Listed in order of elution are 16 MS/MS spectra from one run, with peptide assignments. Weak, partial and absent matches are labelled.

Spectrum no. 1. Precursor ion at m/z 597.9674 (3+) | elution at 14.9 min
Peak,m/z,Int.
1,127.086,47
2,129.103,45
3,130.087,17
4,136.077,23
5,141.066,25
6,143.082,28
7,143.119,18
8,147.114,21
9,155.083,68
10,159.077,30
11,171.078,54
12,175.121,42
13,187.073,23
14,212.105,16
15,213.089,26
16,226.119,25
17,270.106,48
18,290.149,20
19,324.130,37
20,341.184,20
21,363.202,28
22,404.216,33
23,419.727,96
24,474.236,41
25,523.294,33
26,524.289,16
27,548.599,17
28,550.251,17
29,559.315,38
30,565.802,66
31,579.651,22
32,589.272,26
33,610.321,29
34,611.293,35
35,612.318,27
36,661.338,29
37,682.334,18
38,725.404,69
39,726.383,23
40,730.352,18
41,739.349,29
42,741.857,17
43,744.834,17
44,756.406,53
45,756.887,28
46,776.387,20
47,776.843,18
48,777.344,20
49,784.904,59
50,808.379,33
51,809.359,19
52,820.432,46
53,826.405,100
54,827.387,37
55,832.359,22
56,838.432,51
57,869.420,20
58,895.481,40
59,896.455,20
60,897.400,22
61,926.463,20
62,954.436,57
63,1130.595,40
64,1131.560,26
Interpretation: RGPNGEAGSAGP[Oxidation]P[Oxidation]GPP[Oxidation]GLR (very low)
Precursor neutral mass: 1790.880 Da
Marked peaks:
  419.73 y8^2+
  725.40 y7
  954.44 b11
  838.43 y8
  175.12 y1
  895.48 y9
  611.29 b6
  808.38 b9-H2O
  739.35 b8
  363.20 y7^2+
  897.40 b10
  809.36 b9-NH3
  682.33 b7

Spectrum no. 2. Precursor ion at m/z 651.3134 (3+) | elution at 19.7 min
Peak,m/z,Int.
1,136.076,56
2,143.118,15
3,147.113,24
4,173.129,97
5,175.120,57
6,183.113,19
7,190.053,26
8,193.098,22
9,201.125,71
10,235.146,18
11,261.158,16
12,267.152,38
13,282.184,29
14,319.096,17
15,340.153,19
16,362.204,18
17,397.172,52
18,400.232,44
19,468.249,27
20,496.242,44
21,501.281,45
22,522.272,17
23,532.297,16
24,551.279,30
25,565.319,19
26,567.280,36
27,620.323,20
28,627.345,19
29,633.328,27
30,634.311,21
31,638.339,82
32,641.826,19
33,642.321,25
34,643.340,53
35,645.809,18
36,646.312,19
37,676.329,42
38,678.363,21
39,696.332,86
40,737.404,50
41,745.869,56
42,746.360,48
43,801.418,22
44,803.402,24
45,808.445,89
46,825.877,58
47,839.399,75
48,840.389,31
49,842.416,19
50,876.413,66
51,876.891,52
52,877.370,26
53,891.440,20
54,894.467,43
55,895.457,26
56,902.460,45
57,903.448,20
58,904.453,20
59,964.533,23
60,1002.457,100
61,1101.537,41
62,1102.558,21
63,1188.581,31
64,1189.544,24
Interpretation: SLTC[Carbamidomethyl]VTSSHWDRPYSR (very high)
Monoisotopic mass: 1950.9006 Da
Intensity explained: 27%
Source protein: Glycine dehydrogenase (decarboxylating), mitochondrial (GLDC, P23378)
Protein's organism: Homo sapiens
Precursor neutral mass: 1950.918 Da
Specificity: one end was not made by the enzyme
Marked peaks:
  173.13 a2
  696.33 y11^2+
  201.13 b2
  876.41 y14^2+
  825.88 y13^2+
  175.12 y1
  136.08 immonium Y
  745.87 y12^2+
  678.36 y5
  646.31 y10^2+ 13C
  183.11 b2-H2O
  645.81 y10^2+
  522.27 y4

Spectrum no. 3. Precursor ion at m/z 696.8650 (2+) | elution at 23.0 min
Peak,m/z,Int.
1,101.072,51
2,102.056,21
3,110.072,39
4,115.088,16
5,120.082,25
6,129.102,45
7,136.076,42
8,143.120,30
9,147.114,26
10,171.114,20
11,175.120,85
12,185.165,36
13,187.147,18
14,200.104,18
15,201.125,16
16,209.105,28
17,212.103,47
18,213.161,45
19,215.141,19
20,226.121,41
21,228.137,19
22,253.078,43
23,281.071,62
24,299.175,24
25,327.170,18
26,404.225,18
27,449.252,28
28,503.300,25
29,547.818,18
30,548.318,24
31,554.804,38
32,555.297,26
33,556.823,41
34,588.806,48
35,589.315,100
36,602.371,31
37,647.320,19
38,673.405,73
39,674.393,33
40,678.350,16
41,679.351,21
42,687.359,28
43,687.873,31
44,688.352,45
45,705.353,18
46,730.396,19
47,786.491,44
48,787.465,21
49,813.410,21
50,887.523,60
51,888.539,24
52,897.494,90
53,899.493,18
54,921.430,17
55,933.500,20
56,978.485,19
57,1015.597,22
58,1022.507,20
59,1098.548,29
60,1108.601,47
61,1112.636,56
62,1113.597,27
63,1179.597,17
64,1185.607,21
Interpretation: C[Pyro-carbamidomethyl]HPQTIAVVQTR (moderate)
Precursor neutral mass: 1391.715 Da
Marked peaks:
  175.12 y1
  673.41 y6
  281.07 b2
  887.52 y8
  1112.64 y10
  101.07 immonium Q
  688.35 p-NH3^2+
  786.49 y7
  253.08 a2
  556.82 y10^2+
  110.07 immonium H
  602.37 y5
  503.30 y4
  548.32 y10-NH3^2+
  1015.60 y9
  327.17 int(PQT)
  547.82 y10-H2O^2+
  404.23 y3

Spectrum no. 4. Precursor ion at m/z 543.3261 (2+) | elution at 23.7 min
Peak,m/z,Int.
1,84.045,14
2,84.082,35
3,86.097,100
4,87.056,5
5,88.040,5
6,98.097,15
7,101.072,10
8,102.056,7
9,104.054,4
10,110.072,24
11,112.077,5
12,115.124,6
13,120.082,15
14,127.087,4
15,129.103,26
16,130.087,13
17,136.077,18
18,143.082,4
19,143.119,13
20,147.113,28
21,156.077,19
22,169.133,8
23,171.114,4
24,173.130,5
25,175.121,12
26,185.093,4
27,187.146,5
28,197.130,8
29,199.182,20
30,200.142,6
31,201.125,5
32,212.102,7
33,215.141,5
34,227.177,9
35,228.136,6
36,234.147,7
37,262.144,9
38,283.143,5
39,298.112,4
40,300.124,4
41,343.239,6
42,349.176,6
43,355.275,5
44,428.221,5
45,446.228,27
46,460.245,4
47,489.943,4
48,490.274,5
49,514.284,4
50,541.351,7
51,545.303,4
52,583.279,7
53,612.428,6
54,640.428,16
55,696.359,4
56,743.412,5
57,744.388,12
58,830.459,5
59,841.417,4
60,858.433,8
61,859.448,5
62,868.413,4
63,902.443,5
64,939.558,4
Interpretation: K[Methyl]LVWVPSDK (high)
Monoisotopic mass: 1084.6281 Da
Intensity explained: 47%
Source protein: Myosin-9 (MYH9, P35579)
Protein's organism: Homo sapiens
Precursor neutral mass: 1084.638 Da
Marked peaks:
  86.10 immonium L/I
  84.08 immonium K-NH3
  147.11 y1
  446.23 y4
  129.10 y1-H2O
  640.43 b5
  130.09 y1-NH3
  262.14 y2
  541.35 b4
  115.12 a1
  349.18 y3
  612.43 a5
  830.46 y7
  428.22 y4-H2O
  355.28 b3
  88.04 immonium D
  545.30 y5
  300.12 int(PSD)
  939.56 b8

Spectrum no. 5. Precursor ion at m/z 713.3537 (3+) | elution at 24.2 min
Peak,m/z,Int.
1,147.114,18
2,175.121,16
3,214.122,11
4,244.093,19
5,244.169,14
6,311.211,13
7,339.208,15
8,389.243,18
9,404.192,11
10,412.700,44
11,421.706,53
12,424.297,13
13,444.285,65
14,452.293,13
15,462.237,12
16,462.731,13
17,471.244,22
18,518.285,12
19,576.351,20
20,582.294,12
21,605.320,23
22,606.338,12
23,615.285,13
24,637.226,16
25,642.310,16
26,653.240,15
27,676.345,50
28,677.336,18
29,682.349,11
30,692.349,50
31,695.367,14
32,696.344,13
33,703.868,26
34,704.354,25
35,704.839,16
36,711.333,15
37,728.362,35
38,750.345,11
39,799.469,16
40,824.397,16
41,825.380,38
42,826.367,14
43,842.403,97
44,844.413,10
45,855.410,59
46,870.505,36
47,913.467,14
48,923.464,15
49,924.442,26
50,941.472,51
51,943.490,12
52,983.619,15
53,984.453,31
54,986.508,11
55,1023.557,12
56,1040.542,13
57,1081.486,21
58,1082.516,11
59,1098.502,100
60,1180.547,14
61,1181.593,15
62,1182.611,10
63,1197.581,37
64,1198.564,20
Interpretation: QVK[Methyl]DNENVVNEYSSELEK (low) or QVKD[Methyl]NENVVNEYSSELEK (very low) or QVKDNE[Methyl]NVVNEYSSELEK (very low)
Source protein: Fibrinogen beta chain (FGB, P02675)
Protein's organism: Homo sapiens
Precursor neutral mass: 2137.039 Da
Marked peaks (first sequence):
  1098.50 y9
  842.40 b7
  855.41 y7
  421.71 b7^2+
  941.47 b8
  692.35 y6
  412.70 b7-H2O^2+
  825.38 b7-NH3
  1197.58 y10
  728.36 b6
  984.45 y8
  924.44 b8-NH3
  605.32 y5
  471.24 b8^2+
  1081.49 y9-NH3
  244.09 int(NE)
  389.24 y3
  147.11 y1
  824.40 b7-H2O
  642.31 b11^2+
  923.46 b8-H2O
  711.33 b6-NH3
  1180.55 y10-NH3
  1040.54 b9
  462.73 b8-NH3^2+
  518.29 y4
  582.29 b5-NH3
  462.24 b8-H2O^2+
  214.12 int(NV)

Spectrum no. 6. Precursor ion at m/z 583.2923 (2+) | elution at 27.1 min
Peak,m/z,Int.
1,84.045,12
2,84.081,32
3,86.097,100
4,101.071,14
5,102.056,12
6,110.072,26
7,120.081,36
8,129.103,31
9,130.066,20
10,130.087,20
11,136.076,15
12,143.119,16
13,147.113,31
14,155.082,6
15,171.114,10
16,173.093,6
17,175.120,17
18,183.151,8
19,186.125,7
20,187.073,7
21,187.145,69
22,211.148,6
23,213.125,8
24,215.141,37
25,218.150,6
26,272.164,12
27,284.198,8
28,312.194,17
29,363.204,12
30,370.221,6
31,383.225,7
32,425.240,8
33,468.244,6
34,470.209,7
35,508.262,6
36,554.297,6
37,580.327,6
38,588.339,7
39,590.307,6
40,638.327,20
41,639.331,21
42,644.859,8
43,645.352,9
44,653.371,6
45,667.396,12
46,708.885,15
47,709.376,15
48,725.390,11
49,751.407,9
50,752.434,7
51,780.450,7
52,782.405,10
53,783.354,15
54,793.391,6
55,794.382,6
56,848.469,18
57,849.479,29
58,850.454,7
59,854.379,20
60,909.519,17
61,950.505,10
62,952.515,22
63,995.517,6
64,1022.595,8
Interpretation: [Formyl]-IAVAAQNC[Carbamidomethyl]YK (high)
Monoisotopic mass: 1164.5597 Da
Intensity explained: 34%
Source protein: Triosephosphate isomerase (TPI1, P60174)
Protein's organism: Homo sapiens
Precursor neutral mass: 1164.570 Da
Marked peaks:
  86.10 immonium L/I
  84.08 immonium K-NH3
  129.10 y1-H2O
  147.11 y1
  854.38 y7
  130.09 y1-NH3
  312.19 b3
  783.35 y6
  136.08 immonium Y
  101.07 immonium Q
  84.05 immonium Q-NH3
  284.20 a3
  213.13 b2
  383.23 b4
  470.21 y3

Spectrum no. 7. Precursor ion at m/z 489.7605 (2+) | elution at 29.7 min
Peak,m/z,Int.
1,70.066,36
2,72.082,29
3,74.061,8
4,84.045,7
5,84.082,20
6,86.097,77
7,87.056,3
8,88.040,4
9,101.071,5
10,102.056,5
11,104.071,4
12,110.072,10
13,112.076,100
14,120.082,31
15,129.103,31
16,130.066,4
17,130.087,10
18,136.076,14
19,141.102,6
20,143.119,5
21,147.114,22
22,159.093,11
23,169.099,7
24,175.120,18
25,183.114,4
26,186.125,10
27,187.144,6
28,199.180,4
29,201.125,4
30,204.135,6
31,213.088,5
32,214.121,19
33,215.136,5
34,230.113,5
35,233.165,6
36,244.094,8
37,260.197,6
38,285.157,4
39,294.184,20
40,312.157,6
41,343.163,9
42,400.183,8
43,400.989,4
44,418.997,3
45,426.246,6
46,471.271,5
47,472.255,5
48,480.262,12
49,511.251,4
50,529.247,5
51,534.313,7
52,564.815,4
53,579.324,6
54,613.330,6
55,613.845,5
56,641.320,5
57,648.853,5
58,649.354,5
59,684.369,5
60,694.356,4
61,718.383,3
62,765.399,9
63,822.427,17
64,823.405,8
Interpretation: K[Formyl]GADVWFK (high)
Monoisotopic mass: 977.4971 Da
Intensity explained: 39%
Source protein: Protein S100-A8 (S100A8, P05109)
Protein's organism: Homo sapiens
Precursor neutral mass: 977.506 Da
Marked peaks:
  120.08 immonium F
  129.10 a1
  72.08 immonium V
  147.11 y1
  294.18 y2
  84.08 immonium K-NH3
  214.12 b2
  822.43 y7
  480.26 y3
  159.09 immonium W
  130.09 y1-NH3
  186.13 a2
  765.40 y6
  343.16 b6^2+
  244.09 int(GAD)
  400.18 b4
  579.32 y4
  285.16 b3
  88.04 immonium D
  694.36 y5

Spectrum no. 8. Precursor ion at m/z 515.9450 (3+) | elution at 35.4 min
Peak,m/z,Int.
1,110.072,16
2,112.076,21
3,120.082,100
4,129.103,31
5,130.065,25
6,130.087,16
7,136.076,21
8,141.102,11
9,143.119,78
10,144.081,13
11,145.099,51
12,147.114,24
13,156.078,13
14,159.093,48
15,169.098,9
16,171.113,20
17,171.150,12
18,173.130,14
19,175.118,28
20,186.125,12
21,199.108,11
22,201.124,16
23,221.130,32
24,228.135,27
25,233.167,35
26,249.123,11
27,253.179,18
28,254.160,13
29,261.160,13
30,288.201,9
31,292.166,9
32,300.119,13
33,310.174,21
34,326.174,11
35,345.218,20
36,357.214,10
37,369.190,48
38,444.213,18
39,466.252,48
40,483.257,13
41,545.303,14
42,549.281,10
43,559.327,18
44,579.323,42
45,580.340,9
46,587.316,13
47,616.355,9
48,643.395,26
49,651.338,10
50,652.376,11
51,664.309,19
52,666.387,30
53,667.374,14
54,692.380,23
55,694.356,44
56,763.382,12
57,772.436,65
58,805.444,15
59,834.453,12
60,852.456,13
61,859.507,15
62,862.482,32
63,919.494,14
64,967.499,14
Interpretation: RPDPIDWSLK[Formyl]YK (moderate) or RPDPIDWS[Formyl]LKYK (very low)
Source protein: Glycine amidinotransferase, mitochondrial (GATM, P50440)
Protein's organism: Homo sapiens
Precursor neutral mass: 1544.813 Da
Marked peaks (first sequence):
  159.09 immonium W
  369.19 b3
  694.36 b6
  579.32 b5
  129.10 y1-H2O
  666.39 y5
  147.11 y1
  136.08 immonium Y
  310.17 y2
  130.09 y1-NH3
  967.50 y7
  254.16 b2
  852.46 y6
  834.45 y6-H2O
  326.17 int(DPI)
  357.21 int(SLK[Formyl])
  292.17 y2-H2O

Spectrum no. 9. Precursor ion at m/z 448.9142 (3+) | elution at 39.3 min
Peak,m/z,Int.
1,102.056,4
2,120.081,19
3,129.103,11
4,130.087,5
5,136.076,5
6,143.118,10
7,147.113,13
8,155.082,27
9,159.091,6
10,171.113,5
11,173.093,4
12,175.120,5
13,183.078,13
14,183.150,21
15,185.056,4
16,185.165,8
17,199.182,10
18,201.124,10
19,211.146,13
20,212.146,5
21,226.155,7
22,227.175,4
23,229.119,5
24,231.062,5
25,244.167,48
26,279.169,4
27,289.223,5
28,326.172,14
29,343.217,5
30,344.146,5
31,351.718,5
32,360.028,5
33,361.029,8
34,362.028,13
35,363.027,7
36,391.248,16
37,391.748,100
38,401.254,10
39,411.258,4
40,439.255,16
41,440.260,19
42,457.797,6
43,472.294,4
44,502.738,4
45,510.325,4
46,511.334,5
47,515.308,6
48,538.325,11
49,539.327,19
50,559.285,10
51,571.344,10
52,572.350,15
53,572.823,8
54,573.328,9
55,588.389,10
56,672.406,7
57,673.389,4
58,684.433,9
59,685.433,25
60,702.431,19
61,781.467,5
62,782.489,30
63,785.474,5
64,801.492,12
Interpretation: EADDIVNWLK[Methyl]K (high)
Monoisotopic mass: 1343.7085 Da
Intensity explained: 20%
Source protein: Protein disulfide-isomerase (P4HB, P07237)
Protein's organism: Homo sapiens
Precursor neutral mass: 1343.721 Da
Marked peaks:
  702.43 y5
  147.11 y1
  183.08 b2-H2O
  801.49 y6
  129.10 y1-H2O
  401.25 y6^2+
  588.39 y4
  573.33 y9^2+ 13C
  572.82 y9^2+
  515.31 y8^2+
  457.80 y7^2+
  159.09 immonium W
  289.22 y2
  351.72 y5^2+
  130.09 y1-NH3
  173.09 a2
  102.06 a1

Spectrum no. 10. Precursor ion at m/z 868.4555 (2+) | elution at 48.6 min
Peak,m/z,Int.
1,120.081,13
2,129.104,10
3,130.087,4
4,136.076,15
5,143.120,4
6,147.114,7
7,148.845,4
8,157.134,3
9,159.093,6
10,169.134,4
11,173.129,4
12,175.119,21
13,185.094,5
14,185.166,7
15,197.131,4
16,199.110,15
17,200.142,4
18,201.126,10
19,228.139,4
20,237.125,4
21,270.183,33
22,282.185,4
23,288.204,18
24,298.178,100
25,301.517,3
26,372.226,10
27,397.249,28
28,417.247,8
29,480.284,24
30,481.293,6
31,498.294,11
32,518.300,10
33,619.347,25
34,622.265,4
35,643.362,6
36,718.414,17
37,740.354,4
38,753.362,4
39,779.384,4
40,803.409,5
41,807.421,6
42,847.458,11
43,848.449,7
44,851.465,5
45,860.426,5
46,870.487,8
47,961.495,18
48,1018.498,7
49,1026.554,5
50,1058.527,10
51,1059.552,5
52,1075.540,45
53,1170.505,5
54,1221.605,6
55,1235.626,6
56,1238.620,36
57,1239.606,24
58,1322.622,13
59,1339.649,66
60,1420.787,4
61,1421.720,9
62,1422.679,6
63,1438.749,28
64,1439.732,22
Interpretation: [Formyl]-VAVVTYNNEVTTEIR (high)
Monoisotopic mass: 1734.8788 Da
Intensity explained: 71%
Source protein: Collagen alpha-3(VI) chain (COL6A3, P12111)
Protein's organism: Homo sapiens
Precursor neutral mass: 1734.896 Da
Marked peaks:
  298.18 b3
  1339.65 y11
  1075.54 y9
  1238.62 y10
  270.18 a3
  397.25 b4
  1438.75 y12
  619.35 y5
  480.28 b5-H2O
  175.12 y1
  288.20 y2
  961.50 y8
  718.41 y6
  136.08 immonium Y
  199.11 b2
  1322.62 y11-NH3
  498.29 b5
  847.46 y7
  201.13 int(VT)
  1058.53 y9-NH3
  518.30 y4
  1421.72 y12-NH3
  417.25 y3
  1018.50 b9
  1221.61 y10-NH3
  173.13 int(VT-CO)

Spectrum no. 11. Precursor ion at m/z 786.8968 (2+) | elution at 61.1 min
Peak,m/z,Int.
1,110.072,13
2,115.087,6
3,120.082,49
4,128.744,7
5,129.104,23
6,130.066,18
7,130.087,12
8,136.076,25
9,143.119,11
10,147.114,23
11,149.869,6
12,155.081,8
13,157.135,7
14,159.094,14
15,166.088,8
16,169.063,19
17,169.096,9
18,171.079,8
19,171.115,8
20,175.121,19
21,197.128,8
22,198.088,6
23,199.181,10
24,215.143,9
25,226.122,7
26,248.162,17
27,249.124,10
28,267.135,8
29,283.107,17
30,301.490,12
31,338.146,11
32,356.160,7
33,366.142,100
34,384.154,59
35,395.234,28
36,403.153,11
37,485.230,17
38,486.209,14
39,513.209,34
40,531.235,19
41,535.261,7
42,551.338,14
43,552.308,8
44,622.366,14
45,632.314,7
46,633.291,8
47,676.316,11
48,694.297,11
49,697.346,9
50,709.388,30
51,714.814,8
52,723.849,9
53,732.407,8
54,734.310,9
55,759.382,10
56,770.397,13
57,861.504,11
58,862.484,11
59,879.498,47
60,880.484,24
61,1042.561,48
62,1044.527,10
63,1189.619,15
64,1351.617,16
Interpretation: AN[Ammonia-loss]NTFYGLSAGVFTK (low) or ANN[Ammonia-loss]TFYGLSAGVFTK (very low)
Precursor neutral mass: 1571.779 Da
Marked peaks (first sequence):
  366.14 b4-H2O
  384.15 b4
  120.08 immonium F
  1042.56 y10
  879.50 y9
  513.21 b5-H2O
  709.39 y7
  395.23 y3
  136.08 immonium Y
  129.10 y1-H2O
  147.11 y1
  169.06 b2
  283.11 b3
  248.16 y2
  1189.62 y11
  622.37 y6
  130.09 y1-NH3
  861.50 y9-H2O
  143.12 int(GL-CO)
  862.48 y9-NH3
  694.30 b6
  249.12 int(TF)
  171.12 int(GL)
  356.16 a4

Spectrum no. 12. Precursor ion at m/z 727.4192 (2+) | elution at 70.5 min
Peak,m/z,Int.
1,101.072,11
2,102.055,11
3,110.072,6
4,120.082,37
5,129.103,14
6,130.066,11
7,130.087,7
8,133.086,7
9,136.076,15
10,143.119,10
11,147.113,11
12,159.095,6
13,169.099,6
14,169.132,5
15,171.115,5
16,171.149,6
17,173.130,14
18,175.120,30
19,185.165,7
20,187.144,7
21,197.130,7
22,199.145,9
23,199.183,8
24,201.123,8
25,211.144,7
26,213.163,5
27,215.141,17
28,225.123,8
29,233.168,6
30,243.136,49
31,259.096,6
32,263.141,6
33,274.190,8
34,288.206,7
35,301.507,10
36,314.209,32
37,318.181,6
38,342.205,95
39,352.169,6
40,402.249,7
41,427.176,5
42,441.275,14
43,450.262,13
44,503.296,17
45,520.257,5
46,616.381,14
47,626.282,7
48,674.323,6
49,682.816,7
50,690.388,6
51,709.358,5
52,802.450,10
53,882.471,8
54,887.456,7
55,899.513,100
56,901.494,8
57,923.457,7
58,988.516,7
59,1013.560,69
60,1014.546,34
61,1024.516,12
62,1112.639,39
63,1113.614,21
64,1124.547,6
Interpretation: [Formyl]-TLVVNPWLTQVR (high)
Monoisotopic mass: 1452.8089 Da
Intensity explained: 59%
Source protein: Low-density lipoprotein receptor-related protein 2 (LRP2, P98164)
Protein's organism: Homo sapiens
Precursor neutral mass: 1452.824 Da
Marked peaks:
  899.51 y7
  342.21 b3
  1013.56 y8
  243.14 b2
  1112.64 y9
  314.21 a3
  175.12 y1
  215.14 a2
  503.30 y4
  441.28 b4
  616.38 y5
  450.26 y7^2+
  102.06 a1
  101.07 immonium Q
  199.15 int(VV)
  225.12 b2-H2O
  274.19 y2
  185.17 int(LV-CO)
  402.25 y3
  159.10 immonium W
  171.15 int(VV-CO)
  213.16 int(LV)

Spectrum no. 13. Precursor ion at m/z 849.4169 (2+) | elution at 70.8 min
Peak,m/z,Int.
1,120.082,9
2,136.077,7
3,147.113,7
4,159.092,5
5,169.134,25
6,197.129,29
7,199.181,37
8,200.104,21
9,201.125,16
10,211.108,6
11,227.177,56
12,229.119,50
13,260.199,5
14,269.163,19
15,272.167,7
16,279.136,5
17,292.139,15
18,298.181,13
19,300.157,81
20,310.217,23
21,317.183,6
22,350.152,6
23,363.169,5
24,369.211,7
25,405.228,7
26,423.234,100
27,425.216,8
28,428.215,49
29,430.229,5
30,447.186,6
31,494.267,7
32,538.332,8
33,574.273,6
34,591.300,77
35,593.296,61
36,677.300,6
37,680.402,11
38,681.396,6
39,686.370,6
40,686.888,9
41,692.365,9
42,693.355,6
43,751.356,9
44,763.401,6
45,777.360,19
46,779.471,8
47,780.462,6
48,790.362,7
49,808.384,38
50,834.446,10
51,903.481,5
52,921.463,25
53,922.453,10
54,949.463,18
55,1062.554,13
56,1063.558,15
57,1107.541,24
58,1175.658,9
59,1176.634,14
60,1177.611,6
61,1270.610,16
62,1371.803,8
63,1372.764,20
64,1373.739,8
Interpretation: [Formyl]-SIAQYWLGC[Carbamidomethyl]PAPGHL (high)
Monoisotopic mass: 1696.8032 Da
Intensity explained: 46%
Source protein: Vitronectin (VTN, P04004)
Protein's organism: Homo sapiens
Precursor neutral mass: 1696.819 Da
Marked peaks:
  423.23 y4
  300.16 b3
  229.12 b2
  428.22 b4
  808.38 y8
  921.46 y9
  1107.54 y10
  200.10 int(AQ)
  777.36 b6
  269.16 y2
  201.13 a2
  1270.61 y11
  292.14 int(PGH)
  751.36 y7
  494.27 y5
  405.23 y4-H2O
  136.08 immonium Y
  350.15 int(YW)
  211.11 b2-H2O
  159.09 immonium W
  363.17 int(AQY)

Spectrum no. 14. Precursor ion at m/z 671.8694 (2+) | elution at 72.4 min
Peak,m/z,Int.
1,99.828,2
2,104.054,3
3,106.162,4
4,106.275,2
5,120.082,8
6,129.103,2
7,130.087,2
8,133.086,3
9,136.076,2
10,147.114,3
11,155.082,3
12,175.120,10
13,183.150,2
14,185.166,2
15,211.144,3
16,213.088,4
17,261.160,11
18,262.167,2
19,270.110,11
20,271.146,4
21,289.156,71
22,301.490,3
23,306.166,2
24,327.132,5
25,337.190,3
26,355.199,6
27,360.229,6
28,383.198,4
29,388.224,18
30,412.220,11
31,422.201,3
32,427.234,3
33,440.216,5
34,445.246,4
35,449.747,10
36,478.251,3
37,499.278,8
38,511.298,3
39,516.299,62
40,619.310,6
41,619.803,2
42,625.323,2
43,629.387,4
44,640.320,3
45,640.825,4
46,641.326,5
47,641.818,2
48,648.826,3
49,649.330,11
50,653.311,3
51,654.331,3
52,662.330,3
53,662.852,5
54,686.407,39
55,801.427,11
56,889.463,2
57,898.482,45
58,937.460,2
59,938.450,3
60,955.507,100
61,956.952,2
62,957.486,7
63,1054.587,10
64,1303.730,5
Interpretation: [Formyl]-FLVGPDGIPIMR (moderate)
Precursor neutral mass: 1341.724 Da
Marked peaks:
  955.51 y9
  289.16 b2
  516.30 y4
  898.48 y8
  686.41 y6
  388.22 b3
  261.16 a2
  801.43 y7
  270.11 int(GPD)
  175.12 y1
  449.75 y8^2+
  1054.59 y10
  499.28 y4-NH3
  120.08 immonium F
  360.23 a3
  327.13 int(GPDG)
  662.85 p-H2O^2+
  445.25 b4
  271.15 b2-H2O
  629.39 y5
  213.09 int(PD)
  155.08 int(GP)
  211.14 int(IP)
  427.23 b4-H2O
  104.05 immonium M
  478.25 y9^2+
  183.15 int(IP-CO)

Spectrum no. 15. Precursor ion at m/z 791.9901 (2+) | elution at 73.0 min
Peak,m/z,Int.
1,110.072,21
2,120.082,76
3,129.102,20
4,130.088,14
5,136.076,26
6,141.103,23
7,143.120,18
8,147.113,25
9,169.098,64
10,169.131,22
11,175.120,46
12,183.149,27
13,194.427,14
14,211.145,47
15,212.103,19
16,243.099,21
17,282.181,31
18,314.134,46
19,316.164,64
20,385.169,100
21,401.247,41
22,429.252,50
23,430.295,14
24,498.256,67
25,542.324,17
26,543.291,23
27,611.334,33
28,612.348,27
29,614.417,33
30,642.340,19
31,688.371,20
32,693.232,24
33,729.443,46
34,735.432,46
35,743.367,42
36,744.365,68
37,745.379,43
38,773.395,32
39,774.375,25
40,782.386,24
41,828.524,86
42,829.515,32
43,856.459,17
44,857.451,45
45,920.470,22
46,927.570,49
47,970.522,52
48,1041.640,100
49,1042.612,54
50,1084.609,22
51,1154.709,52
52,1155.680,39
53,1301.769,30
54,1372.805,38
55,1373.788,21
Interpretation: no reliable match
Precursor neutral mass: 1581.966 Da

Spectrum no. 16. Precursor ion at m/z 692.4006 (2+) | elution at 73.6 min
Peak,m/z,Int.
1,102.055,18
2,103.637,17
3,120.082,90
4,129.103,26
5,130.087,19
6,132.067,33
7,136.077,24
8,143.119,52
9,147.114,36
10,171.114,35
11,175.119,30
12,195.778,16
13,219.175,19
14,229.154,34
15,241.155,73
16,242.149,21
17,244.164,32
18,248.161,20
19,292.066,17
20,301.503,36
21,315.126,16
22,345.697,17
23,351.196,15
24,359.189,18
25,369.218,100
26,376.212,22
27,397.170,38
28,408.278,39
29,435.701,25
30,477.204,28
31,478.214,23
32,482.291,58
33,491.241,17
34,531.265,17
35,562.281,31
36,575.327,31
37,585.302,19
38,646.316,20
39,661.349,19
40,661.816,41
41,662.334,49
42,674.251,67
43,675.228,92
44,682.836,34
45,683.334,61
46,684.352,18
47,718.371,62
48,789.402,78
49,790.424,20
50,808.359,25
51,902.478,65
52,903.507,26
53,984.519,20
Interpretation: [Formyl]-IVQLLAGVADQTK (high)
Monoisotopic mass: 1382.7769 Da
Intensity explained: 37%
Source protein: Electrogenic aspartate/glutamate antiporter SLC25A12, mitochondrial (SLC25A12, O75746)
Protein's organism: Homo sapiens
Precursor neutral mass: 1382.787 Da
Marked peaks:
  369.22 b3
  789.40 y8
  241.16 b2
  902.48 y9
  718.37 y7
  482.29 b4
  147.11 y1
  562.28 y5
  129.10 y1-H2O
  376.21 y3
  242.15 int(LAG)
  248.16 y2
  130.09 y1-NH3
  661.35 y6
  359.19 y3-NH3
  491.24 y4
  351.20 b3-H2O

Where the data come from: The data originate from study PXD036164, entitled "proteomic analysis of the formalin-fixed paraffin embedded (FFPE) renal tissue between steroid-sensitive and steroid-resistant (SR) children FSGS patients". Sample organism: Homo sapiens. FFPE sections deparaffinized (xylene, ethanol series), lysed/reduced/alkylated at 99°C, trypsin digested, C18 desalted; EASY-nLC 1200 C18 75 min gradient on Q Exactive HF-X, DDA, HCD. The digesting enzyme was trypsin. Method used for fragmentation: HCD.